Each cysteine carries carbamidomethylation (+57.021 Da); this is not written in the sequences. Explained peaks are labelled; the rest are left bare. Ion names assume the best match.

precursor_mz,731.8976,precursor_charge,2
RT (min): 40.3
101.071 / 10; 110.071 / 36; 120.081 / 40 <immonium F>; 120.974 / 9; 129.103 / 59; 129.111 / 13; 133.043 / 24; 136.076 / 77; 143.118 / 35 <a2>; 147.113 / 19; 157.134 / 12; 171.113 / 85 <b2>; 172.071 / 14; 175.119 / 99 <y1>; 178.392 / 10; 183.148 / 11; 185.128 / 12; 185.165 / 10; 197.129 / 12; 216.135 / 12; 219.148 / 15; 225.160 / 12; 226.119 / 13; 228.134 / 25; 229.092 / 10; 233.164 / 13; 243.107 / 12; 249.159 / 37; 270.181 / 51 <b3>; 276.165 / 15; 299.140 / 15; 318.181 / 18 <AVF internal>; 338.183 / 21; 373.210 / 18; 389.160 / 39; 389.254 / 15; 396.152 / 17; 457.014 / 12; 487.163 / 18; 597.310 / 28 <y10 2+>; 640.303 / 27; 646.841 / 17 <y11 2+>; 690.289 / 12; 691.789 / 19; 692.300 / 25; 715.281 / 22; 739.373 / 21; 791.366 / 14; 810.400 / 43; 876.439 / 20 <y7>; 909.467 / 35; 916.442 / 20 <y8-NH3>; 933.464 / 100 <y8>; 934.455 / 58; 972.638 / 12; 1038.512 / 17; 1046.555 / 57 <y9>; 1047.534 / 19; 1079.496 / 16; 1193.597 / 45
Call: VAVFLGSKEEVER 99%
Formula: C65H107N17O21 | Calculated monoisotopic mass: 1461.7827 Da | Share of listed intensity explained: 36% | Observed mass: 1461.781 Da | Residues whose order the peaks leave open: V1-A2, S7-E12

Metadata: Digest: trypsin. MS2 spectra: HCD, acquired on Q Exactive.